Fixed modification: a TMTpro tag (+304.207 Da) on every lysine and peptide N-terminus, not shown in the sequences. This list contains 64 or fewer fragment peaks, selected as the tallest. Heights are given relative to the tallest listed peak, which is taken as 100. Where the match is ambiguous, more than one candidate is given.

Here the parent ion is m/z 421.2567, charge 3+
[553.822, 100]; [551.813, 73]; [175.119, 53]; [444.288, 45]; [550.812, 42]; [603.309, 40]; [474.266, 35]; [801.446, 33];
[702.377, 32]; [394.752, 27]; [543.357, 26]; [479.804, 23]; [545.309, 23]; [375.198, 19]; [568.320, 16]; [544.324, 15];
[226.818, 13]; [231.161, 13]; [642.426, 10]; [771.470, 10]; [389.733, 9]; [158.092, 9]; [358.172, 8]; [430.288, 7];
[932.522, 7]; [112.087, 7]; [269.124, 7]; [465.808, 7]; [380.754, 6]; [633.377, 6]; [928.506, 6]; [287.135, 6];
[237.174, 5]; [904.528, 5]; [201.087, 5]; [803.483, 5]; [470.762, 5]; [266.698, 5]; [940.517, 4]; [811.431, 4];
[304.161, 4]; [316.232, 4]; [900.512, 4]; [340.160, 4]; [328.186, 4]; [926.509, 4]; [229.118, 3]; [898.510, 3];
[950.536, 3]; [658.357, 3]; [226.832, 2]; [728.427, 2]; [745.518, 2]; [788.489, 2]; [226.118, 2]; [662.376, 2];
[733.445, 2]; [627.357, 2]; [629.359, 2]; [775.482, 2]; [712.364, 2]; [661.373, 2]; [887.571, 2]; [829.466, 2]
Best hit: RVVEVAER
Est. probability: 99%
Modified residues: only the fixed ones | Explained intensity: 51% | Residues the ladder does not order: none
Fragment ions:
mz,ion
112.087,Imm-R-NH3
158.092,y1-NH3
175.119,y1
201.087,internal-AE
229.118,internal-VE
231.161,b1^2
287.135,y2-NH3
304.161,y2
328.186,internal-VVE
358.172,y3-NH3
375.198,y3
394.752,b4^2
444.288,b5^2
474.266,y4
479.804,b6^2
543.357,b2-NH3
544.324,b7^2
603.309,y5
642.426,b3-NH3
702.377,y6
771.470,b4-NH3
788.489,b4
801.446,y7
887.571,b5

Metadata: Peptides were generated by digestion with trypsin. Data were collected on Orbitrap Fusion Lumos.